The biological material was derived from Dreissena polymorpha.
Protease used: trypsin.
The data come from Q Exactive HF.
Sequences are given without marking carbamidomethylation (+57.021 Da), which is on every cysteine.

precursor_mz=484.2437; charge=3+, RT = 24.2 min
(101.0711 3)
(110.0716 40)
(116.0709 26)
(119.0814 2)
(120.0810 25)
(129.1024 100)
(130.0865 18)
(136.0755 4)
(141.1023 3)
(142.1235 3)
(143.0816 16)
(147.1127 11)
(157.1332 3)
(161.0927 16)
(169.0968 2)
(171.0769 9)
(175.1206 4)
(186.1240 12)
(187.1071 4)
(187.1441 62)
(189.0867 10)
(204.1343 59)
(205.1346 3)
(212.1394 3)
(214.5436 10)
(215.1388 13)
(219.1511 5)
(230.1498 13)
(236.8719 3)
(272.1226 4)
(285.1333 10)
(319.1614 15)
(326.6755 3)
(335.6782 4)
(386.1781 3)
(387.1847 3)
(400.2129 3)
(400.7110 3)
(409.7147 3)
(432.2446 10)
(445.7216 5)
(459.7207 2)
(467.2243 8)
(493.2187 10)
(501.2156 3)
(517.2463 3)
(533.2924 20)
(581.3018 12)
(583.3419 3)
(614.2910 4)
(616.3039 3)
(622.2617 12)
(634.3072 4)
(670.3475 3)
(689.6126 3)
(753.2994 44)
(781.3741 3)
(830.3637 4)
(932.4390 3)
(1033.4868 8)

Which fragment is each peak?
{"y1 +K": 147.11, "y2 +G": 204.13, "y3 +D": 319.16, "y4 +L": 432.24, "y5 +T": 533.29, "y6 +H": 670.35, "y6(2+)": 335.68, "y8 +DF": 932.44, "y9 +T": 1033.49, "y9(2+)": 517.25, "y10(2+) +K": 581.30, "b2 +ST": 189.09, "b6": 634.31, "b7 +F": 781.37, "b8(2+) +H": 459.72, "y1-H2O": 129.10, "y1-NH3": 130.09, "y2-H2O": 186.12, "y2-NH3": 187.11, "y6-H2O(2+)": 326.68, "b2-H2O": 171.08, "b3-H2O": 272.12, "b4-H2O": 400.21, "b6-H2O": 616.30, "a2": 161.09, "internal TL-CO": 187.14, "internal TK-H2O": 212.14, "internal TL": 215.14, "internal TK": 230.15, "internal FH": 285.13, "internal TLDG": 387.18, "internal HTLD": 467.22, "imm H": 110.07, "imm F": 120.08}

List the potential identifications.
STTKTDFHTLDGK
Probability correct: 0.99
Could also be: none

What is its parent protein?
Serpin domain-containing protein (DPMN_055933, A0A9D4HT55), residues 178 to 190 (shared; other genes: 3).

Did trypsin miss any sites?
Cleavage did not occur after K4; the total is 1.

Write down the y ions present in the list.
y1, y2, y3, y4, y5, y6, y8, y9 and y10.

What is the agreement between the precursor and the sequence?
Theoretical m/z 484.2439; mass error -0.5 ppm.